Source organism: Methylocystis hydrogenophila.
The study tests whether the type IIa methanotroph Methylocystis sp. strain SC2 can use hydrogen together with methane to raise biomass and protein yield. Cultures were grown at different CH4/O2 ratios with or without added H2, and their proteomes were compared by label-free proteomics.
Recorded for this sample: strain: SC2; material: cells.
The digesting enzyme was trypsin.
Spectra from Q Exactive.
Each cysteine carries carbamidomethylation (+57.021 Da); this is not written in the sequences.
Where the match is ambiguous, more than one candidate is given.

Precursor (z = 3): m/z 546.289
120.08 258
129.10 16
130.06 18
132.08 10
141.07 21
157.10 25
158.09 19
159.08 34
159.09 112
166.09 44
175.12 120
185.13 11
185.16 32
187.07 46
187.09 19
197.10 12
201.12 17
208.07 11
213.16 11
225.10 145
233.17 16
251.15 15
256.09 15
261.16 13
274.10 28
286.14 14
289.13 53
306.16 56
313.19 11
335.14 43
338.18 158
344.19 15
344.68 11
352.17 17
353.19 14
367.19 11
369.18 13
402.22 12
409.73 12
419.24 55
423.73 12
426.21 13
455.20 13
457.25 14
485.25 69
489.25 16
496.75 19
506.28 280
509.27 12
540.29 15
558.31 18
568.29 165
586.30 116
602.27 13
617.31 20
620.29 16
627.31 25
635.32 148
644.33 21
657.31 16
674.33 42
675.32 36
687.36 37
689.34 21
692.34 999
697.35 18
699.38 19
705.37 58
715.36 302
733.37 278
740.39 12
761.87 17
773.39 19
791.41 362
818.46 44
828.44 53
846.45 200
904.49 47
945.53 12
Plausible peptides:
- SHIFTFLVGESLMR 99%
PTMs: none
Chemical formula: C75H117N19O20S
Calculated mass: 1635.8443 Da
Matched intensity: 86%
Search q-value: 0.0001
Observed mass: 1635.845 Da
What each peak is:
692.34 y6
791.41 y7
715.36 b6-H2O
506.28 y4
733.37 b6
120.08 immonium F
846.45 b7
568.29 b5-H2O
338.18 b3
635.32 y5
225.10 b2
175.12 y1
586.30 b5
485.25 b4
705.37 a6
306.16 y2
419.24 y3
828.44 b7-H2O
289.13 y2-NH3
904.49 y8
187.07 internal GE
818.46 a7
674.33 y6-H2O
159.08 internal GE-CO
185.16 internal LV-CO
274.10 internal GES
157.10 internal VG
617.31 y5-H2O
773.39 y7-H2O
158.09 y1-NH3
558.31 a5
201.12 internal SL
233.17 internal IF-CO
489.25 y4-NH3
129.10 internal VG-CO
256.09 internal GES-H2O
251.15 internal HI
540.29 precursor-H2O+++
286.14 internal VGE
457.25 a4
261.16 internal IF
945.53 b8
197.10 a2
402.22 y3-NH3
423.73 b7++
213.16 internal LV